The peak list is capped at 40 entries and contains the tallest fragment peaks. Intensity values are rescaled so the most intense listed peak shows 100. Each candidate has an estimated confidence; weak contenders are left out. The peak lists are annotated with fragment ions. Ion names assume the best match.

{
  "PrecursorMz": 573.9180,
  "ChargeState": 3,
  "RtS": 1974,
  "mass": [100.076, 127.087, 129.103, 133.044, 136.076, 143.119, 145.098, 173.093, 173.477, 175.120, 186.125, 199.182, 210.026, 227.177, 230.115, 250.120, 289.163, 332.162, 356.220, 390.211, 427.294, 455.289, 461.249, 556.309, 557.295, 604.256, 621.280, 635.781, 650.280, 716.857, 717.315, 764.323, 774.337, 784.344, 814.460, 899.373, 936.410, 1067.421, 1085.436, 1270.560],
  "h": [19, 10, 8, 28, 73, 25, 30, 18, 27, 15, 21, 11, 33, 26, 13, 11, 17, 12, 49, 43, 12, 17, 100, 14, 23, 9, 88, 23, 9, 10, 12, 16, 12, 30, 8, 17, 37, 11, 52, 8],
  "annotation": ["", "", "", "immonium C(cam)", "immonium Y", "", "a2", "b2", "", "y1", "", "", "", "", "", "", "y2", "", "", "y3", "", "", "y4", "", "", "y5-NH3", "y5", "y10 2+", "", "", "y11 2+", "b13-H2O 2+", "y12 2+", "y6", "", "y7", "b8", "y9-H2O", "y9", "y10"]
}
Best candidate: ATNYK[+57.0215]GEDYC[+57.0215]ATNR, probability 70%
Precursor neutral mass: 1718.732 Da

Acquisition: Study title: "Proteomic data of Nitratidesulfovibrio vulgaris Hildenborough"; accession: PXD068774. Organism of origin: Nitratidesulfovibrio vulgaris str. Hildenborough. Conditions of this sample: strain: Hildenborough DSM 644; material: whole cell pellet; treatment: no sulfamethoxazole; dose: 0 µM; medium: hydrogen, acetate, sulfate; time: day 31, late stationary phase; extract: tryptic digest of crude extract. enzyme=trypsin. Fragmentation by HCD; spectra measured on Orbitrap Fusion.